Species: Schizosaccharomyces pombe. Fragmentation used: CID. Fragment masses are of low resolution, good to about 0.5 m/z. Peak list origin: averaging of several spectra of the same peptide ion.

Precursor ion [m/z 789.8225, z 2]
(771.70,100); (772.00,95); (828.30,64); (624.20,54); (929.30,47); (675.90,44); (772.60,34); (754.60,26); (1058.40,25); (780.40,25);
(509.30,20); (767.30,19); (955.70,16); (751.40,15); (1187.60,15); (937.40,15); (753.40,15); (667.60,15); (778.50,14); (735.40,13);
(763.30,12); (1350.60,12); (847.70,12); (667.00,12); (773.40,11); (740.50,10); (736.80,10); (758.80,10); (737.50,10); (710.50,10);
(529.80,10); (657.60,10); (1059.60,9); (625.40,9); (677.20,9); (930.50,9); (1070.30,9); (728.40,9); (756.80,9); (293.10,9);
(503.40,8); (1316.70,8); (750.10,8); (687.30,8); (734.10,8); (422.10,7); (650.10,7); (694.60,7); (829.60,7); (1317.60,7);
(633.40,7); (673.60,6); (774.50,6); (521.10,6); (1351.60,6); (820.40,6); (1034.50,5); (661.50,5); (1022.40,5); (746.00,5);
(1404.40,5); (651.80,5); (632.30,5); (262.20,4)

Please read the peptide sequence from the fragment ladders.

The precursor sits at m/z 789.8225 with charge 2+, so the neutral mass is 1577.630 Da.

Series: y; read from: C-terminus; start: water plus a proton (19.018):
y2 262.20: +243.18 = a gap that fits D + K/Q, or E + N, or G + W, or R + S (order open)
y? 509.30: +247.10 = unidentified residues
y? 624.20: +114.90 = D
y? 771.70: +147.50 = F
y? 828.30: +56.60 = G
y? 929.30: +101.00 = T
y? 1058.40: +129.10 = E
y? 1187.60: +129.20 = E
y? 1350.60: +163.00 = Y
Between the last y ion and the whole peptide (MH+): 228.04 = a gap that fits D + L/I, or E + V, or M + P, or N + N (order open)

b ladder from the N-terminus, baseline proton = 1.007:
b? 650.10: +649.09 = unidentified residues
b? 751.40: +101.30 = T
b? 955.70: +204.30 = a gap that fits C + T, or F + G, or G + M(+15.99) (order open)
b? 1070.30: +114.60 = D
b? 1404.40: +334.10 = unidentified residues
End of the b ladder to MH+ - H2O: 156.23 = R

The complement of y 262.20 lies 86.96 from b 1404.40: S

From these steps alone: <gap 228.04>YEETGFD<gap 247.10>SR.

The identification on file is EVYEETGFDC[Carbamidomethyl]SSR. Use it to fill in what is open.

Gap 228.04 -> EV (228.111)
Gap 247.10 -> C[Carbamidomethyl]S (247.063)
The whole peptide comes to 1577.630 Da, against 1577.630 measured.

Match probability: 0.99
Fragment assignments: y2 at 262.20 | b4-H2O at 503.40 | y4 at 509.30 | y9^2+ at 529.80 | y5 at 624.20 | b5-H2O at 632.30 | b5-NH3 at 633.40 | b5 at 650.10 | y11-H2O^2+ at 667.00 | y11^2+ at 675.90 | b6 at 751.40 | y6-H2O at 753.40 | y6 at 771.70 | y7 at 828.30 | y8 at 929.30 | b8-H2O at 937.40 | b8 at 955.70 | y9 at 1058.40 | y9 M+1 at 1059.60 | b9 at 1070.30 | y10 at 1187.60 | y11 at 1350.60 | y11 M+1 at 1351.60 | b12 at 1404.40